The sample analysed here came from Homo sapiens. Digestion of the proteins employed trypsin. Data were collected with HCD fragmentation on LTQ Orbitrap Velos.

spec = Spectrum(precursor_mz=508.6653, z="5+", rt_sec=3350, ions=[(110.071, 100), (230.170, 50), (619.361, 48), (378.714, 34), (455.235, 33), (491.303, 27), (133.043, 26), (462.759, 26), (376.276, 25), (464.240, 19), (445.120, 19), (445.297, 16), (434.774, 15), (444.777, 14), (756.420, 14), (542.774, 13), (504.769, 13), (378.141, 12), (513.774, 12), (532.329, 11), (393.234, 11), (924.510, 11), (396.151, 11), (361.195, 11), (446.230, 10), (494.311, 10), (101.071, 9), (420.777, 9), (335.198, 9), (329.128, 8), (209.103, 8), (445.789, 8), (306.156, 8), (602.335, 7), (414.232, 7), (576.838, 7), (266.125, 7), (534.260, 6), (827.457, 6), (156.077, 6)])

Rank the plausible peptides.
{"EEHSSK[TMT6plex]VQTSLC[Carbamidomethyl]PAHQDK[TMT6plex]": "99%"}

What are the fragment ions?
110.07 (imm. H), 230.17 (whole tag), 619.36 (y3), 378.71 (y4++), 455.24 (b6-H2O++), 491.30 (y2), 133.04 (imm. C(cam)), 462.76 (y6++), 376.28 (y1), 464.24 (b6++), 445.30 (int. SK[TMT6plex]), 756.42 (y4), 542.77 (y7++), 504.77 (b7-H2O++), 378.14 (b3-H2O), 513.77 (b7++), 532.33 (int. SSK[TMT6plex]), 924.51 (y6), 396.15 (b3), 101.07 (imm. Q), 329.13 (int. C[Carbamidomethyl]PA), 209.10 (int. AH), 306.16 (int. PAH), 602.34 (y3-NH3), 414.23 (y5++), 266.13 (int. HQ), 534.26 (y7-NH3++), 827.46 (y5)